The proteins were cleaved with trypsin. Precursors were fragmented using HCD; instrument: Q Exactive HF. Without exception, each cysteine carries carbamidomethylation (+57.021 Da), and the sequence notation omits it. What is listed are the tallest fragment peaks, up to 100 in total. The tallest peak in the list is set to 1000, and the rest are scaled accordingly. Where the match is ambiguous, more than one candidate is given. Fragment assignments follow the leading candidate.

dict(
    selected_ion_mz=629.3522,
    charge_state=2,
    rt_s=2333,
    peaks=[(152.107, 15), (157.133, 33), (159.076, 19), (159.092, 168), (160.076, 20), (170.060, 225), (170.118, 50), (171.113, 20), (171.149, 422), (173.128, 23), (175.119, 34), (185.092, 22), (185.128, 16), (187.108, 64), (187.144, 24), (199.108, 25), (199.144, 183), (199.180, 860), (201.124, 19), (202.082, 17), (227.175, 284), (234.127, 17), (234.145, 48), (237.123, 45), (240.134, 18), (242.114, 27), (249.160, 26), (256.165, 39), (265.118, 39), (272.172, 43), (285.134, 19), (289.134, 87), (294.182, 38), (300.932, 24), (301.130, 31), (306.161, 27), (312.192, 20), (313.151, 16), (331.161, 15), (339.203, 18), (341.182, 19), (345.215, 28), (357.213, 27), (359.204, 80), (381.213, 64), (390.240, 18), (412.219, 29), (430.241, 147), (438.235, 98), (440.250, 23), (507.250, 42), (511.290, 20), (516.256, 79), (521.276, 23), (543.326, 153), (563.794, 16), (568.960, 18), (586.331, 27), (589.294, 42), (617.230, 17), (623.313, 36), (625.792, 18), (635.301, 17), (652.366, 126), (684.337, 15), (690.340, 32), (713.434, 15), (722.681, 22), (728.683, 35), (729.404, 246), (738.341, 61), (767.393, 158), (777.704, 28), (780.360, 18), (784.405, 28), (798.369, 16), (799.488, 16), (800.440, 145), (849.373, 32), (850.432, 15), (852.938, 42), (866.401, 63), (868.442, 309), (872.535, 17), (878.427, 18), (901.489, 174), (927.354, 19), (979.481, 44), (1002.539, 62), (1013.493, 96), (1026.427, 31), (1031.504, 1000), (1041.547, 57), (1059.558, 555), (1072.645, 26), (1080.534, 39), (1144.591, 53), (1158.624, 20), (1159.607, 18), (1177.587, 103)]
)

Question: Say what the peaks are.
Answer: 1059.558 is y10, 171.149 is a2, 729.404 is y6, 199.144 is b2, 901.489 is y8, 159.092 is immonium W, 543.326 is y5, 430.241 is y4, 800.440 is y7, 359.204 is y3, 1002.539 is y9, 1041.547 is y10-H2O, 272.172 is y2, 256.165 is b3, 175.119 is y1, 357.213 is b4, 521.276 is y10-H2O^2, 440.250 is b5-H2O, 511.290 is b6-H2O, 1158.624 is y11, 339.203 is b4-H2O, 331.161 is int. GTTA

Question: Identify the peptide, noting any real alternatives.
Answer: VVGTTAWIASPR (confident, 99%)
Apparently also in the isolation window: WFDSNYHYVKPTLQDNQSFK [z=4] - 294.182 is y2, 381.213 is y3, 623.313 is y5, 738.341 is y6, 866.401 is y7, 979.481 is y8, 1080.534 is y9, 1177.587 is y10